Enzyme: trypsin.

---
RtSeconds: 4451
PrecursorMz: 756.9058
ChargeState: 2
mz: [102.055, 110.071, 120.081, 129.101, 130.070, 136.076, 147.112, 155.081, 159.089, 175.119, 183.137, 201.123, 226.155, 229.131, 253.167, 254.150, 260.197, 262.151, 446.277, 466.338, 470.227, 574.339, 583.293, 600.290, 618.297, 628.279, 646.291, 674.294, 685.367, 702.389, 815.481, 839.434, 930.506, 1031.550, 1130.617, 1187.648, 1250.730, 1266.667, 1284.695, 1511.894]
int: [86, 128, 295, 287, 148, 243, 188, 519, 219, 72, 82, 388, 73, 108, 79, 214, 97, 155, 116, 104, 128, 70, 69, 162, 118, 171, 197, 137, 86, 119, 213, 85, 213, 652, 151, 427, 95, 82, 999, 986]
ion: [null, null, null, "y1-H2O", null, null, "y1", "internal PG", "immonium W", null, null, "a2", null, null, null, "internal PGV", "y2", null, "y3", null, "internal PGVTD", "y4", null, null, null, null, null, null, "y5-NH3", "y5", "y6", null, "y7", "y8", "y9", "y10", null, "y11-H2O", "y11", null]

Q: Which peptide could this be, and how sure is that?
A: DIPGVTDLQQWLK - 0.99

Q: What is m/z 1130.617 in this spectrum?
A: The ion y9 gives the peak at m/z 1130.617; it corresponds to the last 9 residues (VTDLQQWLK), charge 1+.

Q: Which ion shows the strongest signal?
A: Peak at m/z 1284.695, assigned y11: the last 11 residues (PGVTDLQQWLK), charge 1+.